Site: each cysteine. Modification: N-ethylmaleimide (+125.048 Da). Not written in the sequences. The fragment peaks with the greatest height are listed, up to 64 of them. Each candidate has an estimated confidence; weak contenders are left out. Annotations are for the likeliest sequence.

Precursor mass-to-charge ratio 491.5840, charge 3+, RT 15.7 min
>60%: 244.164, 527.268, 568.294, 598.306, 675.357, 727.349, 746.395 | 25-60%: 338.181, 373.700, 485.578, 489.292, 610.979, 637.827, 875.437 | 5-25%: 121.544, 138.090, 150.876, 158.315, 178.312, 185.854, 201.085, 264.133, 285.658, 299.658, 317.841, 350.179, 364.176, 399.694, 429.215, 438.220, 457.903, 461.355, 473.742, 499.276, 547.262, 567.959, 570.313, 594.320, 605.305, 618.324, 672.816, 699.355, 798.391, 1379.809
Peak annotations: 201.085: AE internal, 264.133: b6(2+), 299.658: b7(2+), 338.181: y5(2+), 364.176: b8(2+), 373.700: y6(2+), 399.694: b9(2+), 429.215: y7-H2O(2+), 438.220: y7(2+), 473.742: y8(2+), 485.578: precursor-H2O(3+), 489.292: y3, 499.276: a6, 527.268: b6, 570.313: a7, 598.306: b7, 675.357: y5, 699.355: y13-H2O(2+), 727.349: b8, 746.395: y6, 798.391: b9, 875.437: y7
Proposed sequence: GRQGGAAEAGEWRK
Estimated probability: 0.90
Chemical formula: C61H97N23O20
Precursor error: +1.5 ppm
Explained intensity: 62%
Cleavages seen: 5 of 13
Measured neutral mass: 1471.730 Da
Order taken from the database: G1-A6, G10-E11, W12-K14

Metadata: Organisms in this study: Yarrowia lipolytica and Rhodotorula toruloides. Conditions of this sample: strain: IFO0880; material: cells; method: label-free data-dependent acquisition, Orbitrap Fusion Lumos. Proteins were cut into peptides with trypsin. MS2 fragmentation method: HCD.